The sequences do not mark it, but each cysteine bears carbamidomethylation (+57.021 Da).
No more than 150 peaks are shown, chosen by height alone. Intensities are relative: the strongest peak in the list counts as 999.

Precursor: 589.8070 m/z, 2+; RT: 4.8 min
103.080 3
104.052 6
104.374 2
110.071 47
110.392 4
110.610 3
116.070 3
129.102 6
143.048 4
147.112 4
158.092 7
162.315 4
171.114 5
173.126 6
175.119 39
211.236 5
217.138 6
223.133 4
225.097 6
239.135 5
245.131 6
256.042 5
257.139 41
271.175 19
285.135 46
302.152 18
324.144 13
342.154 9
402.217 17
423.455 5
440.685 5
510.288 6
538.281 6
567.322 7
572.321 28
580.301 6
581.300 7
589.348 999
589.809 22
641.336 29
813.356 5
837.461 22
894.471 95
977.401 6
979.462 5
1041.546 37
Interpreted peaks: 175.12: y1, 641.34: y6, 837.46: y8, 894.47: y9, 1041.55: y10, 285.14: b2, 342.15: b3, 538.28: b5, 158.09: y1-NH3, 324.14: b3-H2O, 257.14: a2, 581.30: parent-NH3^2, 589.81: parent^2, 302.15: internal FGP, 110.07: H immonium
Match: HFGPVPPSQGR
Match confidence: 99%
Lower-ranked matches: none found
Mass error: +0.2 ppm
Share of listed intensity explained: 27%
Backbone bonds with an ion: 5 of 10
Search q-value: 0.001
Stretches of unproven order: P4-V5, P6-G10

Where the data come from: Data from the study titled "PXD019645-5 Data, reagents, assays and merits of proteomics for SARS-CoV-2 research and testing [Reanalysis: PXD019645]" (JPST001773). Enzyme used for proteolysis: trypsin. Acquisition instrument: Orbitrap Fusion Lumos.